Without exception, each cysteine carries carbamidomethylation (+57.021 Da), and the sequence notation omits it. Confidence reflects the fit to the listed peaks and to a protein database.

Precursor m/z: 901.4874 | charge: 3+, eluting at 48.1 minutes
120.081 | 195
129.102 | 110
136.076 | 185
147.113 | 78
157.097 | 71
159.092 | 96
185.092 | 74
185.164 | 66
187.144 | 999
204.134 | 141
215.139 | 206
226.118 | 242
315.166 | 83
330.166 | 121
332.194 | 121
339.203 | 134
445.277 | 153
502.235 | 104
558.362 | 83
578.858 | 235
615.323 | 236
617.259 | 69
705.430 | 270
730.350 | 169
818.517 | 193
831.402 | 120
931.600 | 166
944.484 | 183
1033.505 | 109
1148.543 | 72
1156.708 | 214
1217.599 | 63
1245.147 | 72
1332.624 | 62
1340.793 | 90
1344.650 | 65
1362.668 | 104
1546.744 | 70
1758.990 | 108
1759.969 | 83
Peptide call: TIDPN(-17.03)GLHLPSFSPSPQLIFIIQGK
P(correct): 70%
Peak assignments:
- 120.08: imm(F)
- 129.10: y1-H2O
- 147.11: y1
- 157.10: internal-PS-CO
- 185.09: internal-PS
- 187.14: a2
- 204.13: y2
- 215.14: b2
- 226.12: internal-PQ
- 315.17: y3-NH3
- 330.17: b3
- 332.19: y3
- 339.20: internal-PQL
- 445.28: y4
- 558.36: y5
- 578.86: y10++
- 615.32: internal-PN(-17.03)GLHL
- 705.43: y6
- 818.52: y7
- 831.40: b8
- 931.60: y8
- 944.48: b9
- 1156.71: y10
- 1340.79: y12
- 1344.65: b13-H2O
- 1362.67: b13
- 1546.74: b15
- 1758.99: y16

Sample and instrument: The peptides result from digestion with trypsin. Run on Q Exactive HF, fragmented with HCD.